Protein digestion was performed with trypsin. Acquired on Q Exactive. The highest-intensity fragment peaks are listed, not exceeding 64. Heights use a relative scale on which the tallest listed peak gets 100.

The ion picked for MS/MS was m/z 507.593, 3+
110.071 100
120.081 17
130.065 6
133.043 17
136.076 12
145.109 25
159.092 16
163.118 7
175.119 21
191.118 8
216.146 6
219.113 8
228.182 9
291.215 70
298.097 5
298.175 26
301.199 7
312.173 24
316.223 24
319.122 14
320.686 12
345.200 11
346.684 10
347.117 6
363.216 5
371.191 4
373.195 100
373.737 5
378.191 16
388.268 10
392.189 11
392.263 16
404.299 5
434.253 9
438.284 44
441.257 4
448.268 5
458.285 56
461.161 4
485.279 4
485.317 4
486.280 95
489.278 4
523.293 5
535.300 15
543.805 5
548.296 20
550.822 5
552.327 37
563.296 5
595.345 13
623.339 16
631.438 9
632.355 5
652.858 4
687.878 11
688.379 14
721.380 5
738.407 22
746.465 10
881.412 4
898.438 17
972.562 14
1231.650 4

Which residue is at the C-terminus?
Lysine (K).

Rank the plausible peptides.
(itraq4)-GGNIHC(cam)WNFK(itraq4) (99%)

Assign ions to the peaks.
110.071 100 Imm-H
120.081 17 Imm-F
130.065 6 unknown
133.043 17 Imm-C(cam)
136.076 12 unknown
145.109 25 cleaved tag
159.092 16 Imm-W
163.118 7 unknown
175.119 21 unknown
191.118 8 unknown
216.146 6 unknown
219.113 8 unknown
228.182 9 unknown
291.215 70 y1
298.097 5 HC(cam) internal
298.175 26 unknown
301.199 7 unknown
312.173 24 b5^2
316.223 24 unknown
319.122 14 C(cam)W-CO internal
320.686 12 unknown
345.200 11 a3
346.684 10 unknown
347.117 6 C(cam)W internal
363.216 5 unknown
371.191 4 unknown
373.195 100 b3
373.737 5 unknown
378.191 16 unknown
388.268 10 unknown
392.189 11 b6^2
392.263 16 unknown
404.299 5 unknown
434.253 9 unknown
438.284 44 y2
441.257 4 unknown
448.268 5 unknown
458.285 56 a4
461.161 4 C(cam)WN internal
485.279 4 unknown
485.317 4 unknown
486.280 95 b4
489.278 4 unknown
523.293 5 unknown
535.300 15 y3-NH3
543.805 5 unknown
548.296 20 unknown
550.822 5 unknown
552.327 37 y3
563.296 5 unknown
595.345 13 a5
623.339 16 b5
631.438 9 unknown
632.355 5 unknown
652.858 4 unknown
687.878 11 unknown
688.379 14 unknown
721.380 5 y4-NH3
738.407 22 y4
746.465 10 unknown
881.412 4 y5-NH3
898.438 17 y5
972.562 14 unknown
1231.650 4 unknown